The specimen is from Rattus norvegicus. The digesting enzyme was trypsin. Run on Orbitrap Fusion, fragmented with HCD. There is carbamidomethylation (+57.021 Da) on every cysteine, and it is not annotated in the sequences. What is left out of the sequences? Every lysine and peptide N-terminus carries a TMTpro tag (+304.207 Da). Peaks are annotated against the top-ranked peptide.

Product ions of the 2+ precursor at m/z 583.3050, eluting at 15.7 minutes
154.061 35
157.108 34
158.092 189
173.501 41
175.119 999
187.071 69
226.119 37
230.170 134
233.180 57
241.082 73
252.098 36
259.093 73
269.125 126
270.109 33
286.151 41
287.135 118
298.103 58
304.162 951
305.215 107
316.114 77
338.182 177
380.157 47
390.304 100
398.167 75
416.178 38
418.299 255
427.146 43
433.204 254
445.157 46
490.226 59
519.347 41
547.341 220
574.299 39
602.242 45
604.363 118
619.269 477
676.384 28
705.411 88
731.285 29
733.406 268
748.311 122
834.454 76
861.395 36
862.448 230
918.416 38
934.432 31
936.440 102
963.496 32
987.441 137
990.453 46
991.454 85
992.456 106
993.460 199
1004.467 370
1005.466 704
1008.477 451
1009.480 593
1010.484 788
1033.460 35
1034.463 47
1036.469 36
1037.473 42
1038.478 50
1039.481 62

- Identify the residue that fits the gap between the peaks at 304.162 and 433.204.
  Difference 129.042, in line with glutamate (E) (residue mass 129.043).

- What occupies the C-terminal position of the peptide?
  R, that is, arginine.

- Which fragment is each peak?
  175.119 is y1 +R, 304.162 is y2 +E, 433.204 is y3 +E, 490.226 is y4 +G, 619.269 is y5 +E, 748.311 is y6 +E, 418.299 is b1 +L, 547.341 is b2 +E, 676.384 is b3 +E, 733.406 is b4 +G, 862.448 is b5 +E, 157.108 is y1-H2O, 158.092 is y1-NH3, 286.151 is y2-H2O, 287.135 is y2-NH3, 416.178 is y3-NH3, 602.242 is y5-NH3, 731.285 is y6-NH3, 390.304 is a1, 519.347 is a2, 705.411 is a4, 834.454 is a5, 574.299 is parent-H2O²⁺, 187.071 is int. EG, 241.082 is int. EE-H2O, 259.093 is int. EE, 298.103 is int. EEG-H2O, 316.114 is int. EEG, 445.157 is int. EEGE, 305.215 is tag ion

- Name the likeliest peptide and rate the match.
  LEEGEER
Reliability: confident, 99%
Runners-up: none

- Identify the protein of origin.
  Disabled homolog 2-interacting protein (Dab2ip, Q6P730), residues 888 to 894.

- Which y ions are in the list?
  y1, y2, y3, y4, y5 and y6.